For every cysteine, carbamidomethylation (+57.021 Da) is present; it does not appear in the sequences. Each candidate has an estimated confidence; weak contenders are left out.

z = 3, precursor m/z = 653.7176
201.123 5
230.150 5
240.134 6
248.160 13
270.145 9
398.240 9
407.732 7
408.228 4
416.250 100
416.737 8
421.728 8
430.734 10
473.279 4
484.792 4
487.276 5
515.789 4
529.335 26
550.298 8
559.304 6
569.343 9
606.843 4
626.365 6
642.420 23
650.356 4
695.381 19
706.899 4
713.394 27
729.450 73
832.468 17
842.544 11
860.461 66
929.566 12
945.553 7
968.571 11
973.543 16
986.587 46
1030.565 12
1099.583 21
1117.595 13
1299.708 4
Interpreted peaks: {"y2 +TK": 248.160, "y4 +PA": 416.250, "y5 +L": 529.335, "y6 +L": 642.420, "y7 +S": 729.450, "y9 +SL": 929.566, "y10 +G": 986.587, "b5": 569.343, "b6 +G": 626.365, "b7 +S": 713.394, "b8 +F": 860.461, "b8^2+": 430.734, "b9 +L": 973.543, "b9^2+": 487.276, "b10 +G": 1030.565, "b10^2+": 515.789, "b11 +S": 1117.595, "b11^2+": 559.304, "y2-H2O": 230.150, "y4-H2O": 398.240, "y10-H2O": 968.571, "y10-H2O^2+": 484.792, "b7-H2O": 695.381, "b8-H2O^2+": 421.728, "b11-H2O": 1099.583, "b11-H2O^2+": 550.298, "b12-H2O^2+": 606.843, "b13-H2O": 1299.708, "b13-H2O^2+": 650.356, "b14-H2O^2+": 706.899, "a8": 832.468, "a9": 945.553, "SL internal": 201.123, "PAT internal": 270.145}
Potential peptides:
  TRTPIGSFLGSLSLLPATK: 99%
Mods: none; Molecular formula: C89H151N23O26; Monoisotopic mass: 1958.1201 Da; Error: +5.6 ppm; Share of listed intensity explained: 94%; Source protein: Acetyl-CoA acetyltransferase, mitochondrial (ACAT1, P24752); Protein positions: 48-66; Taxon: Homo sapiens

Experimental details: The biological source of the sample is Homo sapiens. Conditions of this sample: run type: fraction series; material: cell lysate tryptic digest; method: 2D SCX-RP UHPLC-MS/MS, long gradients; fraction: SCX 500 mM salt step. The fragments were produced by HCD.